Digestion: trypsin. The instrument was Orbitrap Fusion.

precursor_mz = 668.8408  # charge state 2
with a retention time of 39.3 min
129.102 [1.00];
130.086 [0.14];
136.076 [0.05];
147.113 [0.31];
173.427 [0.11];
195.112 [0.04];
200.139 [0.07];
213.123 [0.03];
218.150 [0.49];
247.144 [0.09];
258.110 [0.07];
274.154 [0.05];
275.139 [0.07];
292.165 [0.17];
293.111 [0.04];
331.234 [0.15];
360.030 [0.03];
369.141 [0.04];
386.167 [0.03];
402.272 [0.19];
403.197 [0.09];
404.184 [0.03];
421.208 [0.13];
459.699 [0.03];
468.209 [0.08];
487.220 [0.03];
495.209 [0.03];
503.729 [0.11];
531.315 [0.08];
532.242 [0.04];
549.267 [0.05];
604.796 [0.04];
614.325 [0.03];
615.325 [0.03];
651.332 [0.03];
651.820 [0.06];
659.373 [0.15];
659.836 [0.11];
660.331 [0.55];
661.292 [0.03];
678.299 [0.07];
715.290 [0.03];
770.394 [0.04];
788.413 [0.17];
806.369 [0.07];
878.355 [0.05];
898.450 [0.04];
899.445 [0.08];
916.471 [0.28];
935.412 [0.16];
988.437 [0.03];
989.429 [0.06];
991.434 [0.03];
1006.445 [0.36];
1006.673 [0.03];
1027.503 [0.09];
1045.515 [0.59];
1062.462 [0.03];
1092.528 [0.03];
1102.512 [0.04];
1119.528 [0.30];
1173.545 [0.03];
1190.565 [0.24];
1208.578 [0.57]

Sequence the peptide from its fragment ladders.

The precursor ion (m/z 668.8408, charge 2+) has a neutral mass of 1335.667 Da.

Start at 19.018 (water plus a proton) and follow the y series from the C-terminus:
y1 147.113: +128.095 = K
y2 218.150: +71.037 = A
y3 331.234: +113.084 = L/I
y4 402.272: +71.038 = A
y5 531.315: +129.043 = E
y6 659.373: +128.058 = Q
y7 788.413: +129.040 = E
y8 916.471: +128.058 = Q
y9 1045.515: +129.044 = E
y10 1208.578: +163.063 = Y
Mass difference, last y ion to MH+: 128.10 = K

We read the b series from the N-terminus, starting from a proton (1.007):
b2 292.165: +291.158 = perhaps K + Y (order unknown)
b3 421.208: +129.043 = E
b4 549.267: +128.059 = Q
b6 806.369: +257.102 = perhaps A + W, or E + Q (order unknown)
b7 935.412: +129.043 = E
b8 1006.445: +71.033 = A
b9 1119.528: +113.083 = L/I
b10 1190.565: +71.037 = A
From the last b ion up to MH+ less water: 128.10 = K

Result: KYEQEQEALAK, 1335.667 Da (calculated). Telling L from I takes more than these masses.

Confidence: high, 99%
Annotated peaks:
129.102 → y1-H2O
1045.515 → y9
1208.578 → y10
660.331 → prec-NH3^2
218.150 → y2
1006.445 → b8
147.113 → y1
1119.528 → b9
916.471 → y8
1190.565 → b10
402.272 → y4
292.165 → b2
788.413 → y7
935.412 → b7
659.373 → y6
331.234 → y3
130.086 → y1-NH3
421.208 → b3
659.836 → prec-H2O^2
503.729 → b8^2
403.197 → b3-H2O
1027.503 → y9-H2O
468.209 → b7^2
899.445 → y8-NH3
531.315 → y5
200.139 → y2-H2O
806.369 → b6
275.139 → b2-NH3
258.110 → internal EQ
989.429 → b8-NH3
136.076 → immonium Y
274.154 → b2-H2O
549.267 → b4
604.796 → y10^2
1102.512 → b9-NH3
532.242 → b4-NH3
293.111 → internal YE
459.699 → b7-NH3^2
495.209 → b8-NH3^2
1173.545 → b10-NH3
988.437 → b8-H2O
386.167 → internal QEQ
404.184 → b3-NH3